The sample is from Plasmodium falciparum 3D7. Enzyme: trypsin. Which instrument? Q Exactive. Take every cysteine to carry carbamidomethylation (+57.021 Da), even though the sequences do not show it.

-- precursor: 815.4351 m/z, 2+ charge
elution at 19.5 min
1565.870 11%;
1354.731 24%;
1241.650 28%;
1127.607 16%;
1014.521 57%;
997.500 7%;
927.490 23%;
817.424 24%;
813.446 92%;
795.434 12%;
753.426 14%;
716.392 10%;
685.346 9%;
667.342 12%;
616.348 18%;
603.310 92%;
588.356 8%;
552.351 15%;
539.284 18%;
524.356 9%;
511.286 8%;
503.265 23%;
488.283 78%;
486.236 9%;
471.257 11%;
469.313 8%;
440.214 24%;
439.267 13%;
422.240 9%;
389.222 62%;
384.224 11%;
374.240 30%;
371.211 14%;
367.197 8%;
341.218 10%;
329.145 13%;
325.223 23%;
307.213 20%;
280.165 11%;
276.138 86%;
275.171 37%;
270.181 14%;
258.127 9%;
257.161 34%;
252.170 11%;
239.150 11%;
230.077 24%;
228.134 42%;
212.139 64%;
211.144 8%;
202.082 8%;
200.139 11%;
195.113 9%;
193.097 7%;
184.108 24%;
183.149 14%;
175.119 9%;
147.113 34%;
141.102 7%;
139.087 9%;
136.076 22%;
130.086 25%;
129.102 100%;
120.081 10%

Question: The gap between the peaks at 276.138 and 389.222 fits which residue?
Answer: The distance between the peaks is 113.084, which fits the residue mass of leucine or isoleucine (L/I), 113.084.

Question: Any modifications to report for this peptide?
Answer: Yes, it carries oxidation on M1 and deamidation on N10.

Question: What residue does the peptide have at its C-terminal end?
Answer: K (lysine).

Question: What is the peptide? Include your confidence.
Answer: M(ox)KLNISNPLN(deam)NVQK (98%)

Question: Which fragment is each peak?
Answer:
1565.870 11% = none;
1354.731 24% = y12;
1241.650 28% = y11;
1127.607 16% = y10;
1014.521 57% = y9;
997.500 7% = y9-NH3;
927.490 23% = y8;
817.424 24% = b7;
813.446 92% = y7;
795.434 12% = none;
753.426 14% = b7-CH4SO;
716.392 10% = y6;
685.346 9% = none;
667.342 12% = int. PLN(deam)NVQ;
616.348 18% = b5;
603.310 92% = y5;
588.356 8% = a5;
552.351 15% = b5-CH4SO;
539.284 18% = int. PLN(deam)NV;
524.356 9% = none;
511.286 8% = none;
503.265 23% = b4;
488.283 78% = y4;
486.236 9% = b4-NH3;
471.257 11% = y4-NH3;
469.313 8% = int. KLNI;
440.214 24% = int. NPLN(deam);
439.267 13% = b4-CH4SO;
422.240 9% = none;
389.222 62% = b3;
384.224 11% = none;
374.240 30% = y3;
371.211 14% = b3-H2O;
367.197 8% = none;
341.218 10% = int. LNI;
329.145 13% = int. N(deam)NV;
325.223 23% = b3-CH4SO;
307.213 20% = none;
280.165 11% = none;
276.138 86% = b2;
275.171 37% = y2;
270.181 14% = none;
258.127 9% = b2-H2O;
257.161 34% = y2-H2O;
252.170 11% = none;
239.150 11% = none;
230.077 24% = int. N(deam)N;
228.134 42% = int. LN;
212.139 64% = b2-CH4SO;
211.144 8% = int. PL;
202.082 8% = int. SN;
200.139 11% = int. LN-CO;
195.113 9% = none;
193.097 7% = none;
184.108 24% = none;
183.149 14% = int. PL-CO;
175.119 9% = none;
147.113 34% = y1;
141.102 7% = none;
139.087 9% = none;
136.076 22% = none;
130.086 25% = y1-NH3;
129.102 100% = y1-H2O;
120.081 10% = none

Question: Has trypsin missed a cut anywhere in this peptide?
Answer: 1, after K2.

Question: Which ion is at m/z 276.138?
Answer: At m/z 276.138 the ion is b2, which denotes the first 2 residues (MK), charge 1+.

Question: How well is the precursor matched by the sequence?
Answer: With a calculated m/z of 815.4351, the error comes to 0.0 ppm.

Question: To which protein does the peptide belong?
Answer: 40S ribosomal protein S6 (PF3D7_1342000, Q8IDR9), residues 1 to 14.